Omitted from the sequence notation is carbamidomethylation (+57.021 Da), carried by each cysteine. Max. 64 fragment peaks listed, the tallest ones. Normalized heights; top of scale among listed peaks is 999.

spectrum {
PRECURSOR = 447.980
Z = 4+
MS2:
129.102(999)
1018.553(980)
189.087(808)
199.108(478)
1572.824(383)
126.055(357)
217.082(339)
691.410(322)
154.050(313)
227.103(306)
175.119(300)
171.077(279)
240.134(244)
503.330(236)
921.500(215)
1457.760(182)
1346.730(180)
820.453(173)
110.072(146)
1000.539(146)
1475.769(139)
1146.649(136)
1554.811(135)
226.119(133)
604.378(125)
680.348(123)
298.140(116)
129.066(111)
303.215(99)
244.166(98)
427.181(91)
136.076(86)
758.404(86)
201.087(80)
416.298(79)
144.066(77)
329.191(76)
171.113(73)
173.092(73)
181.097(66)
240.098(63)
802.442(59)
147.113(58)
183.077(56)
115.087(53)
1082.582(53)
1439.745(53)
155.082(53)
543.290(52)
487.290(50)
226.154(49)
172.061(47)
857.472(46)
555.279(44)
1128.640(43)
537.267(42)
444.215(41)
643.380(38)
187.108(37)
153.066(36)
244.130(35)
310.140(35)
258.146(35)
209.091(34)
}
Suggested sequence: SEPEAEKPTESTSLKR 0.99
Calculated monoisotopic mass: 1787.8901 Da | Protein: Exosome RNA helicase MTR4 (LOC126911517, A0A2H1V9T2) | Protein positions: 31-46
Labelled peaks:
171.11  int PT-CO
173.09  int EA-CO
175.12  y1
181.10  int PT-H2O
183.08  int EA-H2O
189.09  a2
199.11  int PT
201.09  int EA
209.09  int EP-H2O
217.08  b2
226.15  int KP
227.10  int EP
240.13  int EK-H2O
258.15  int EK
298.14  int PEA
303.22  y2
416.30  y3
427.18  int EPEA
503.33  y4
555.28  int PEAEK
604.38  y5
691.41  y6
802.44  y7-H2O
820.45  y7
921.50  y8
1000.54  y9-H2O
1018.55  y9
1128.64  y10-H2O
1146.65  y10
1346.73  y12
1457.76  y13-H2O
1475.77  y13
1554.81  y14-H2O
1572.82  y14

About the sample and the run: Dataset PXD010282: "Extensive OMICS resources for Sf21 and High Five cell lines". The study covers Spodoptera frugiperda and Trichoplusia ni. Digestion: trypsin. Processing: isotope clusters collapsed and converted to charge 1; other peaks left as measured.